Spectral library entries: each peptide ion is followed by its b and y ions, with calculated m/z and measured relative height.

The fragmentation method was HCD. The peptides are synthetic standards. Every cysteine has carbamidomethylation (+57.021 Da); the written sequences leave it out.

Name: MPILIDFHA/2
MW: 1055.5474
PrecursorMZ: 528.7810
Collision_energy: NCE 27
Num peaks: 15
227.114 12 y2
229.101 11 b2
342.185 32 b3
374.182 22 y3
414.734 6 y7(2+)
455.269 10 b4
463.261 100 y8(2+)
484.257 8 b8(2+)
489.209 14 y4
602.293 36 y5
683.380 8 b6
715.377 55 y6
828.461 33 y7
830.448 4 b7
925.514 36 y8

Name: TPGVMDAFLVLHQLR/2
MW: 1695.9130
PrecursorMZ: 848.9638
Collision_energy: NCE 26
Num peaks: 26
175.119 20 y1
199.108 7 b2
256.129 8 b3
288.203 6 y2
355.198 46 b4
416.262 24 y3
486.238 7 b5
553.320 49 y4
601.265 23 b6
666.405 53 y5
671.869 5 y11(2+)
721.403 7 y12(2+)
749.914 100 y13(2+)
765.473 38 y6
798.440 54 y14(2+)
819.371 16 b8
878.557 42 y7
932.455 15 b9
1025.625 36 y8
1031.523 20 b10
1096.663 36 y9
1211.690 35 y10
1281.666 14 b12
1342.730 60 y11
1498.820 11 y13
1522.809 5 b14

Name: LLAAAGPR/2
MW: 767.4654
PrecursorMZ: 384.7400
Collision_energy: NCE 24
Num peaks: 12
227.175 26 b2
236.137 1 y5(2+)
271.656 1 y6(2+)
272.172 1 y2
298.213 7 b3
328.198 2 y7(2+)
329.193 6 y3
369.250 2 b4
400.230 14 y4
471.267 18 y5
542.305 100 y6
655.389 11 y7

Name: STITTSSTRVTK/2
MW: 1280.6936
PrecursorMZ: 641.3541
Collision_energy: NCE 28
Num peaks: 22
147.113 6 y1
189.087 18 b2
248.160 8 y2
302.171 7 b3
347.229 4 y3
403.219 16 b4
440.248 6 y8(2+)
468.243 7 b9(2+)
490.772 30 y9(2+)
503.330 5 y4
547.314 39 y10(2+)
568.301 4 b11(2+)
597.838 10 y11(2+)
604.378 7 y5
691.410 22 y6
778.442 49 y7
879.489 67 y8
935.479 4 b9
980.537 100 y9
1034.548 9 b10
1093.621 19 y10
1135.595 10 b11

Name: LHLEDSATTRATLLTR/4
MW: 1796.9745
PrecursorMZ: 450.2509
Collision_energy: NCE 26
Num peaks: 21
175.119 5 y1
195.129 1 y3(2+)
251.150 12 b2
276.167 9 y2
304.656 1 b5(2+)
344.877 1 y9(3+)
348.172 2 b6(2+)
364.234 6 b3
389.251 14 y3
466.288 23 y8(2+)
493.277 6 b4
502.335 4 y4
516.812 100 y9(2+)
552.330 22 y10(2+)
562.304 1 y15(3+)
595.846 4 y11(2+)
598.307 1 b11(2+)
608.304 12 b5
648.831 4 b12(2+)
695.336 16 b6
766.373 3 b7

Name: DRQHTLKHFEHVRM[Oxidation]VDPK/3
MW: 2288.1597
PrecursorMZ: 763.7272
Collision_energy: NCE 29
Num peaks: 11
147.113 6 y1
244.166 100 y2
440.243 2 b7(2+)
582.307 4 b9(2+)
646.828 3 b10(2+)
705.851 2 y11(2+)
715.358 3 b11(2+)
751.385 2 b6
879.480 4 b7
965.995 8 b15(2+)
1023.508 93 b16(2+)

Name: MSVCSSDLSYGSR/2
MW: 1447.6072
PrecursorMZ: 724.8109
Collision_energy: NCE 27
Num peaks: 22
175.119 4 y1
219.080 25 b2
262.151 3 y2
318.148 11 b3
319.172 14 y3
478.179 8 b4
482.236 15 y4
565.211 1 b5
566.240 29 y10(2+)
569.268 30 y5
615.775 21 y11(2+)
659.291 4 y12(2+)
682.352 23 y6
767.270 3 b7
797.379 21 y7
880.354 1 b8
884.411 42 y8
967.386 1 b9
971.443 92 y9
1131.474 100 y10
1230.542 19 y11
1317.574 12 y12

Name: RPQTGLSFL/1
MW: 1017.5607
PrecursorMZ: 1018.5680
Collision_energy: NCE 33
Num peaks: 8
254.161 64 b2
483.267 19 b4
540.289 17 b5
637.356 15 y6
653.373 11 b6
740.405 30 b7
862.467 56 y8
887.473 100 b8

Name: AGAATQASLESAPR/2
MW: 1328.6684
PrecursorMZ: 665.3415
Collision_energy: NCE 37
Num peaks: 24
129.066 26 b2
175.119 9 y1
200.103 100 b3
271.140 19 b4
272.172 30 y2
343.209 13 y3
372.188 11 b5
380.203 2 y7(2+)
430.241 51 y4
479.751 1 y9(2+)
500.246 3 b6
530.275 1 y10(2+)
559.283 28 y5
571.283 2 b7
658.315 1 b8
672.367 20 y6
759.400 64 y7
771.400 1 b9
830.437 78 y8
958.495 37 y9
1059.543 36 y10
1130.580 7 y11
1201.617 1 y12
1258.639 1 y13

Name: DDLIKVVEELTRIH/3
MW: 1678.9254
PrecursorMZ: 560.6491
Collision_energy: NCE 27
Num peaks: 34
156.077 53 y1
231.061 33 b2
263.658 9 y4(2+)
269.161 9 y2
320.200 31 y5(2+)
344.145 60 b3
384.722 26 y6(2+)
392.234 1 b7(2+)
425.262 17 y3
449.243 20 y7(2+)
456.755 3 b8(2+)
457.229 20 b4
498.777 13 y8(2+)
521.277 8 b9(2+)
526.310 91 y4
548.311 27 y9(2+)
577.819 2 b10(2+)
585.324 15 b5
612.359 100 y10(2+)
628.343 2 b11(2+)
639.394 37 y5
668.901 87 y11(2+)
684.393 21 b6
706.393 30 b12(2+)
725.443 45 y12(2+)
762.935 41 b13(2+)
768.436 27 y6
782.956 3 y13(2+)
783.461 21 b7
897.479 13 y7
912.504 17 b8
996.547 5 y8
1041.546 22 b9
1095.616 3 y9

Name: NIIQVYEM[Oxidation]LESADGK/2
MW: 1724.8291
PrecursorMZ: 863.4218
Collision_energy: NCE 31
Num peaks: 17
147.113 5 y1
204.134 13 y2
228.134 100 b2
319.161 10 y3
341.218 51 b3
390.198 11 y4
469.277 14 b4
477.230 25 y5
568.345 14 b5
606.273 17 y6
719.357 16 y7
866.392 12 y8
995.435 15 y9
1158.498 56 y10
1257.567 40 y11
1385.625 18 y12
1498.709 14 y13

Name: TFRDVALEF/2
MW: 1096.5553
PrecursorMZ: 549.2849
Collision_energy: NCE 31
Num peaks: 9
166.086 88 y1
295.129 6 y2
405.224 5 b3
520.251 9 b4
619.320 20 b5
690.357 88 b6
803.441 100 b7
849.446 4 y7
932.484 72 b8